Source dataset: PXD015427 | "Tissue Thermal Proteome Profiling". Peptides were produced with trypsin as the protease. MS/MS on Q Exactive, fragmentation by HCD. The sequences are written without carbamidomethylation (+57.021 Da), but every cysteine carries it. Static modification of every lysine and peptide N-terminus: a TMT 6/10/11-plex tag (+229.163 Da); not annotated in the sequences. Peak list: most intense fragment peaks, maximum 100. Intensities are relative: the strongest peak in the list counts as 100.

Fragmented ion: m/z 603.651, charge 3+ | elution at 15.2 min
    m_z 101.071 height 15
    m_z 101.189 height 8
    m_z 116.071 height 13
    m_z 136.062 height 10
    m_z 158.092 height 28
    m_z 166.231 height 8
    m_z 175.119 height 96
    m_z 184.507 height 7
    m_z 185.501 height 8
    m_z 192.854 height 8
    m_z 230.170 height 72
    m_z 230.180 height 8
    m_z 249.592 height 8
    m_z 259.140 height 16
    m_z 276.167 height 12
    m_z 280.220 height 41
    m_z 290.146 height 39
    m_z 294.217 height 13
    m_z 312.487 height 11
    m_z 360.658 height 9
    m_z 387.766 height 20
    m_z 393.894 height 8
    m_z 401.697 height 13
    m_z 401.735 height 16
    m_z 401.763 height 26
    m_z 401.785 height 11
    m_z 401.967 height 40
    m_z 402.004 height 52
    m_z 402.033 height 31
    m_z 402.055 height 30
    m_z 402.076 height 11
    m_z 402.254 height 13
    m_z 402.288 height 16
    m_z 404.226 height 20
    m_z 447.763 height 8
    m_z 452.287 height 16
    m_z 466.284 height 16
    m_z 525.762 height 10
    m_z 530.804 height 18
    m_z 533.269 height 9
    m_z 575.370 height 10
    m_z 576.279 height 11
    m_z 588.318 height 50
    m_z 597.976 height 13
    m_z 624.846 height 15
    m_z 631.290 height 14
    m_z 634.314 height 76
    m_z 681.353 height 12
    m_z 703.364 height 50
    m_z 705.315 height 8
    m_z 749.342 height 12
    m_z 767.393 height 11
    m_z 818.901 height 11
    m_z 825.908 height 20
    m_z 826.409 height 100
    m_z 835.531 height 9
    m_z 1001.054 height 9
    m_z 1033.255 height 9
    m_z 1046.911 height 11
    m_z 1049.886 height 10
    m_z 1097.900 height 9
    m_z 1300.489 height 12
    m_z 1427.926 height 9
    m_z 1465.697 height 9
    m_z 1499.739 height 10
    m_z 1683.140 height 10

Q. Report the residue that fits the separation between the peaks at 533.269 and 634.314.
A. Observed 101.045, residue mass 101.048, matched to threonine (T).

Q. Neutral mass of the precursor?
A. A neutral mass of 1807.931 Da follows from (m/z − 1.00728) × 3.

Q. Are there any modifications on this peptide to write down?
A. No, none to report.

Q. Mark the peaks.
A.
- y1, 175.119
- y2, 276.167
- y3, 404.226
- y4, 533.269
- y5, 634.314
- y6, 749.342
- b1^2, 294.217
- b3^2, 401.763
- b4^2, 466.284
- b5^2, 530.804
- b6^2, 588.318
- b8^2, 703.364
- b9^2, 767.393
- y1-NH3, 158.092
- y2-NH3, 259.140
- parent-NH3^3, 597.976
- Imm-Q, 101.071
- tag ion, 230.170

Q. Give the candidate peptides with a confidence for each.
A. KSQEEDTEQTR
P(correct): 99%

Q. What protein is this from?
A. DNA replication licensing factor MCM3 (Mcm3, D3ZFP4), residues 680 to 690; it is shared, with other genes numbering 1.